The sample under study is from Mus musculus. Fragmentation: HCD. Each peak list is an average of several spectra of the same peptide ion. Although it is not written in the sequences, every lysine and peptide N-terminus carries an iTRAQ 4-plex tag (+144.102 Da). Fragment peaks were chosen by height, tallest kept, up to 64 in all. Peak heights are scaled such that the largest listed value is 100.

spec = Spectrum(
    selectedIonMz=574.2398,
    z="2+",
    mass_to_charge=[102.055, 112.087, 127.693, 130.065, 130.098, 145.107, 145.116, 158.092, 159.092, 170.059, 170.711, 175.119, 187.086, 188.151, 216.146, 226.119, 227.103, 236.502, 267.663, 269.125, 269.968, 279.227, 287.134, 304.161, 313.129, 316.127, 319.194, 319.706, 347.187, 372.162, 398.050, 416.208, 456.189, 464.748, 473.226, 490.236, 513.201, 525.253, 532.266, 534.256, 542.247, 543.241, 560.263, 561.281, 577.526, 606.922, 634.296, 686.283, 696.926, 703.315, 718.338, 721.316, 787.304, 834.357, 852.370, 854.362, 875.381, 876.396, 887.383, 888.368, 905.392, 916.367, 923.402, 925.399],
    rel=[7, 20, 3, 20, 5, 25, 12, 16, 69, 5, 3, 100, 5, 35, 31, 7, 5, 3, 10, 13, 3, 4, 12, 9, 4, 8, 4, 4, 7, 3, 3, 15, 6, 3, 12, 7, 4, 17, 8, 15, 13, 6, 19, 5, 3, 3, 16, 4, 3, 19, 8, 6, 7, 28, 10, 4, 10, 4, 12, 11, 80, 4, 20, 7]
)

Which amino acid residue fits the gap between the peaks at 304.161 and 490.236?
The step is 186.075; tryptophan (W) has residue mass 186.079 and matches it.

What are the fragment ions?
175.12: y1, 304.16: y2, 490.24: y3, 634.30: y5, 216.15: b1, 347.19: b2, 158.09: y1-NH3, 287.13: y2-NH3, 703.32: y6-H3PO4, 834.36: y7-H3PO4, 416.21: b3-H3PO4, 473.23: b4-H3PO4, 560.26: b5-H3PO4, 875.38: b7-H3PO4, 188.15: a1, 319.19: a2, 525.25: p-H3PO4²⁺, 316.13: int. WE, 102.06: imm E, 112.09: imm R-NH3, 159.09: imm W, 145.11: intact tag, 876.40: b7-H3PO4 13C

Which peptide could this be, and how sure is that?
AMS[Phospho]GSWER
ID confidence: high, 99%
Not ruled out: none close